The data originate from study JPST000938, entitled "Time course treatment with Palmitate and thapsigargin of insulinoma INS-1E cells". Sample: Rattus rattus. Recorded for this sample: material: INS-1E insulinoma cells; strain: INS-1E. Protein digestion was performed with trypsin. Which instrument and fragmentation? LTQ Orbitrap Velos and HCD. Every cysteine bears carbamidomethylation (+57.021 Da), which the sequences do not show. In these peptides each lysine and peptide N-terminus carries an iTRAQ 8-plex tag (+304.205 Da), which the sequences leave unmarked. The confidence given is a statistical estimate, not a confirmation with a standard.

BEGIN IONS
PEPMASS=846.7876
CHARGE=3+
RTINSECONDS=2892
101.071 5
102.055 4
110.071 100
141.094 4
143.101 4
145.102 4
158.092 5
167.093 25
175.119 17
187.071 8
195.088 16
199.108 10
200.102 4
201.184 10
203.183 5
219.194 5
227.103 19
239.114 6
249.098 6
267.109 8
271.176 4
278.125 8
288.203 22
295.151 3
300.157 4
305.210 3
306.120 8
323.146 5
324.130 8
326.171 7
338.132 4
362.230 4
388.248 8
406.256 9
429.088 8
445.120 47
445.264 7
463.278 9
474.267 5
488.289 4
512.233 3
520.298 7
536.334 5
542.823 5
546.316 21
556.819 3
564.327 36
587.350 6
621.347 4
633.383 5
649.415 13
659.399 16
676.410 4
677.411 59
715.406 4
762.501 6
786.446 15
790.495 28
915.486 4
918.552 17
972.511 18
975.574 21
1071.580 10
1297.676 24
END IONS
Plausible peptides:
- TGTLIQGHEPEVGEAQLGELR	0.99
Chemical formula: C102[13C]7H180N31[15N]O37
Calculated mass: 2537.3392 Da
Intensity explained: 82%
Source protein: Zinc finger protein 516 (Zfp516, A0ABK0LHI7)
Location: 86-106
Identified fragments:
101.071 Q immonium
102.055 E immonium
110.071 H immonium
158.092 y(1)-NH3
167.093 internal GH-CO
175.119 y(1)
187.071 internal GE
195.088 internal GH
199.108 internal EP-CO
200.102 internal AQ
227.103 internal EP
239.114 internal HE-CO
249.098 internal HE-H2O
267.109 internal HE
271.176 y(2)-NH3
288.203 y(2)
300.157 internal LGE
305.210 tag ion
306.120 internal GHE-H2O
323.146 internal QGH
324.130 internal GHE
326.171 internal PEV
406.256 b(1)
445.264 b(2)-H2O
463.278 b(2)
474.267 y(4)
512.233 internal PEVGE
536.334 a(3)
546.316 b(3)-H2O
556.819 b(8)++
564.327 b(3)
587.350 y(5)
621.347 b(9)++
649.415 a(4)
659.399 b(4)-H2O
677.411 b(4)
715.406 y(6)
762.501 a(5)
786.446 y(7)
790.495 b(5)
915.486 y(8)
918.552 b(6)
972.511 y(9)
975.574 b(7)
1071.580 y(10)
1297.676 y(12)